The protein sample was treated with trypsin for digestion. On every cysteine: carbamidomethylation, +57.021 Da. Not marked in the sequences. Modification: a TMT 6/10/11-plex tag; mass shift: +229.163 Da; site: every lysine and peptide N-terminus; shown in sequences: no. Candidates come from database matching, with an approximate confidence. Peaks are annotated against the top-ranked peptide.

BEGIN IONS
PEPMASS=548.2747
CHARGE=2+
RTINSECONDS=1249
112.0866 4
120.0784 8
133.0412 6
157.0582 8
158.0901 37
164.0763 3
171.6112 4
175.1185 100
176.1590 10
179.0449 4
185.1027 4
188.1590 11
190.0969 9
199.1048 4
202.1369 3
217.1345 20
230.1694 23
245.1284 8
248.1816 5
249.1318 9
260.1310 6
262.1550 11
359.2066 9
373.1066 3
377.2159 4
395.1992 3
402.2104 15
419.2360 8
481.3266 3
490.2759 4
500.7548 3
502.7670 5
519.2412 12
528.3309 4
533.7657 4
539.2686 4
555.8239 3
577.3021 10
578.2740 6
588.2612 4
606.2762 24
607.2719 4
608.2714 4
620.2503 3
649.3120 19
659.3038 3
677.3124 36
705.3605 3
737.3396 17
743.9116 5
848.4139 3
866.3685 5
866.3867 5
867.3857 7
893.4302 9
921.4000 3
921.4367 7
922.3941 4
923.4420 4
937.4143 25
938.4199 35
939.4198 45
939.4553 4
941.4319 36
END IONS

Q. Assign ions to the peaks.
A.
mz,ion
175.1185,y1
419.2360,y3
490.2759,y4
577.3021,y5
737.3396,y6
359.2066,b1
519.2412,b2
606.2762,b3
677.3124,b4
921.4367,b6
158.0901,y1-NH3
402.2104,y3-NH3
588.2612,b3-H2O
659.3038,b4-H2O
578.2740,a3
649.3120,a4
893.4302,a6
539.2686,precursor-H2O 2+
217.1345,PF-CO internal
245.1284,PF internal
112.0866,imm R-NH3
120.0784,imm F
133.0412,imm C(cam)
230.1694,cleaved tag

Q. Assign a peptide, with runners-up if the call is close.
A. ECSAPFR (fairly confident, 95%)

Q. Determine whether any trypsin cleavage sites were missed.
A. There are none.

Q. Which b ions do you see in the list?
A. b1, b2, b3, b4 and b6.

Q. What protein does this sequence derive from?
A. Uncharacterized protein (HaLaN_05662, A0A699Z4J7, Haematococcus lacustris), residues 36 to 42.

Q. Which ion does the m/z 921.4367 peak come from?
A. m/z 921.4367: b6, the first 6 residues (ECSAPF), charge 1+.